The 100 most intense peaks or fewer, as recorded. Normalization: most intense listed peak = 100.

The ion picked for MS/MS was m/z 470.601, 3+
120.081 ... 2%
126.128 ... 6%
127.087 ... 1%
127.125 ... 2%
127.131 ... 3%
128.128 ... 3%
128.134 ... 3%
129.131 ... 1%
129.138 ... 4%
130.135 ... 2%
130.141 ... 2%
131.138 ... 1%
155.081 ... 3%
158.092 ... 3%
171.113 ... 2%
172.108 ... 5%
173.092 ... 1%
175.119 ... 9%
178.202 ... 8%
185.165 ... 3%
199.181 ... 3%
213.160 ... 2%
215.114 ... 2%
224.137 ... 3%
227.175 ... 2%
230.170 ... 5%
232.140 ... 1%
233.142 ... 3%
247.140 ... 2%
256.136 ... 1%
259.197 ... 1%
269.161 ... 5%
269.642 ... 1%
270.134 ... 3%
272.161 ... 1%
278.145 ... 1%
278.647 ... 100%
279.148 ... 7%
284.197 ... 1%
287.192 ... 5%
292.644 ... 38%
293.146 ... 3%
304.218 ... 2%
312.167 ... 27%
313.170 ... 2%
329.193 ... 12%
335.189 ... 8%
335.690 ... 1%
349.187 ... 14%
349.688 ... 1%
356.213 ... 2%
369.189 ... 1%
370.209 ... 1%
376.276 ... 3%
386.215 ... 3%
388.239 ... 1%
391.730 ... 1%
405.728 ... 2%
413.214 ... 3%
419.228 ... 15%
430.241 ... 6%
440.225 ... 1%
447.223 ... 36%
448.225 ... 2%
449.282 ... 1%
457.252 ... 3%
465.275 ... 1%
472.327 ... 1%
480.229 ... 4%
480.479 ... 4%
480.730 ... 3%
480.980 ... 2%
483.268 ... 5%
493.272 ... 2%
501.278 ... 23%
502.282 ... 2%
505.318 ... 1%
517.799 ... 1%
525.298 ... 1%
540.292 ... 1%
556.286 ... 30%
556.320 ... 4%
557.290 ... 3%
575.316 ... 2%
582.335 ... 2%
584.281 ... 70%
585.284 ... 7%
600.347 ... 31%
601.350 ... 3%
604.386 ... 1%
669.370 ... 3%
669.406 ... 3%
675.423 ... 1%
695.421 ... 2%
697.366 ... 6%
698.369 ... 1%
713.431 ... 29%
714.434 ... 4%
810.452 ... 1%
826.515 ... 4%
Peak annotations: reporter ion at 126.13, int. PG-CO at 127.09, reporter ion at 127.13, reporter ion at 127.13, reporter ion at 128.13, reporter ion at 128.13, reporter ion at 129.13, reporter ion at 129.14, reporter ion at 130.14, reporter ion at 130.14, reporter ion at 131.14, int. PG at 155.08, y_1-NH3 at 158.09, int. VA at 171.11, int. AT at 173.09, y_1 at 175.12, int. LV-CO at 185.17, int. LL-CO at 199.18, int. LV at 213.16, y_2-NH3 at 215.11, int. LL at 227.18, intact tag at 230.17, y_2 at 232.14, a_1 at 259.20, int. VAT at 272.16, int. LVA at 284.20, b_1 at 287.19, b_3^2 at 292.64, b_3^2 isotope at 293.15, y_3-NH3 at 312.17, y_3-NH3 isotope at 313.17, y_3 at 329.19, b_4^2 at 349.19, b_4^2 isotope at 349.69, b_5^2 at 405.73, y_4-NH3 at 413.21, a_2 at 419.23, y_4 at 430.24, b_2 at 447.22, b_2 isotope at 448.23, y_5-H2O at 483.27, y_5 at 501.28, y_5 isotope at 502.28, a_3 at 556.29, a_3 isotope at 557.29, y_6-H2O at 582.34, b_3 at 584.28, b_3 isotope at 585.28, y_6 at 600.35, y_6 isotope at 601.35, a_4 at 669.37, y_7-H2O at 695.42, b_4 at 697.37, b_4 isotope at 698.37, y_7 at 713.43, y_7 isotope at 714.43, b_5 at 810.45, y_8 at 826.52
Peptide call: (+229.16)-GC(+57.02)HLLVATPGR
Match confidence: 99%
Formula: C58[13C]4H105N18[15N]O16S; Intensity explained: 69%; Backbone bonds with an ion: 10 of 10; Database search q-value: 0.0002; Neutral mass: 1408.781 Da

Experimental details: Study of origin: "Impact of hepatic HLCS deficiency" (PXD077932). The material is from Mus musculus. For digestion, trypsin was used. The instrument in this experiment was Orbitrap Fusion Lumos; ions were fragmented by HCD.